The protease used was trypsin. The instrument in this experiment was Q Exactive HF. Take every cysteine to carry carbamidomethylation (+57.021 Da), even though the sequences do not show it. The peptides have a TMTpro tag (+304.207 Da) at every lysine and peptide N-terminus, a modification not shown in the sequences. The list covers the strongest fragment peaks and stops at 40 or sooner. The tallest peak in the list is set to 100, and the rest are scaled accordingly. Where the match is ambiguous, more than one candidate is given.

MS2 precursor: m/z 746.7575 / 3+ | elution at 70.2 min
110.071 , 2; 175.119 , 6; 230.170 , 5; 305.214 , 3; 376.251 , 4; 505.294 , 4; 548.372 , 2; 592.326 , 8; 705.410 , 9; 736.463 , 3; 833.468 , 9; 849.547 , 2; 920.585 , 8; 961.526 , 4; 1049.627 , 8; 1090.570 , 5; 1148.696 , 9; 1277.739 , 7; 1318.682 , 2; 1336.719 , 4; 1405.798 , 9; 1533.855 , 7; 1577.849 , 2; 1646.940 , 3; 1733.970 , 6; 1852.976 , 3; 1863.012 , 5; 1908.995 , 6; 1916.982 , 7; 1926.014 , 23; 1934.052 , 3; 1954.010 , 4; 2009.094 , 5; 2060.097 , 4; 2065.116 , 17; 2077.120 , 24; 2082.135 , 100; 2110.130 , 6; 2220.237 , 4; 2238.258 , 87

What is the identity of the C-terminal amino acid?
Arginine, symbol R.

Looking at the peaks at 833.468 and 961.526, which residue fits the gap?
Delta = 128.058; match: glutamine (Q) (residue mass 128.059).

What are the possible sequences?
AESLQQEVEALKER
Chance of being right: 99%

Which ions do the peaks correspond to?
175.119 y(1); 305.214 cleaved tag; 376.251 b(1); 505.294 b(2); 592.326 b(3); 705.410 b(4); 736.463 y(3); 833.468 b(5); 849.547 y(4); 920.585 y(5); 961.526 b(6); 1049.627 y(6); 1090.570 b(7); 1148.696 y(7); 1277.739 y(8); 1318.682 b(9); 1405.798 y(9); 1533.855 y(10); 1646.940 y(11); 1733.970 y(12); 1863.012 y(13); 2238.258 precursor

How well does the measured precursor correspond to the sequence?
That is an error of -0.3 ppm, since the calculated m/z is 746.7577.

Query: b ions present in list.
b1, b2, b3, b4, b5, b6, b7 and b9.